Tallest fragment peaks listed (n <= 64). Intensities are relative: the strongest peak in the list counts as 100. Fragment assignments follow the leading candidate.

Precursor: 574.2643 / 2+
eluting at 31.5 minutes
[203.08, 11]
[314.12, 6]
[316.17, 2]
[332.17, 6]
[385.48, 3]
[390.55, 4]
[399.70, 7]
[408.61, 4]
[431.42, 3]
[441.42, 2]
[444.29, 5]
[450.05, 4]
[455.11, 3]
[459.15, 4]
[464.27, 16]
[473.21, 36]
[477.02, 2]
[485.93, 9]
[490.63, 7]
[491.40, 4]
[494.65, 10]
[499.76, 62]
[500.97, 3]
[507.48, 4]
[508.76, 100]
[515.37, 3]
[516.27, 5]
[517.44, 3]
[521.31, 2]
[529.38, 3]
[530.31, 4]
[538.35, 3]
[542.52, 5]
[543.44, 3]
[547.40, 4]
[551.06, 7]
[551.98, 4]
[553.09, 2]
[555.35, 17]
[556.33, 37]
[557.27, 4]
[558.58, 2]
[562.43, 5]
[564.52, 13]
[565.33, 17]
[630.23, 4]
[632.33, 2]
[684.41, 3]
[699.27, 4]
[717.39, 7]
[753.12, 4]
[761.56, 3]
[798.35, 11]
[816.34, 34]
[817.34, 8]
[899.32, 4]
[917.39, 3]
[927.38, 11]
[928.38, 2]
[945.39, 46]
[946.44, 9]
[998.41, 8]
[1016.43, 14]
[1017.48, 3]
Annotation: 203.08 = y2+ +AL; 332.17 = y3+ +E; 632.33 = y7+; 516.27 = b4+; 630.23 = b6+ +GG; 717.39 = b7+ +S; 816.34 = b8+ +V; 945.39 = b9+ +E; 473.21 = b9++; 1016.43 = b10+ +A; 508.76 = b10++; 314.12 = y3-H2O+; 555.35 = b5-H2O+; 699.27 = b7-H2O+; 798.35 = b8-H2O+; 927.38 = b9-H2O+; 464.27 = b9-H2O++; 998.41 = b10-H2O+; 917.39 = a9+; 565.33 = precursor-H2O++; 817.34 = b8+ isotope; 946.44 = b9+ isotope; 1017.48 = b10+ isotope
Interpretation: ERDDGGSVEAL (99%)
Mods: none | Error: -1.1 ppm | Backbone bonds with an ion: 6 of 10 | Precursor neutral mass: 1146.514 Da | Residues the ladder does not order: E1-D4

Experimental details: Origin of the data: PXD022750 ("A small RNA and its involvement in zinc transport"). Species of origin: Haloferax volcanii. Peptides were generated by digestion with trypsin. Fragmentation: CID; instrument: LTQ Orbitrap Velos. Fragment m/z values are accurate only to about 0.5.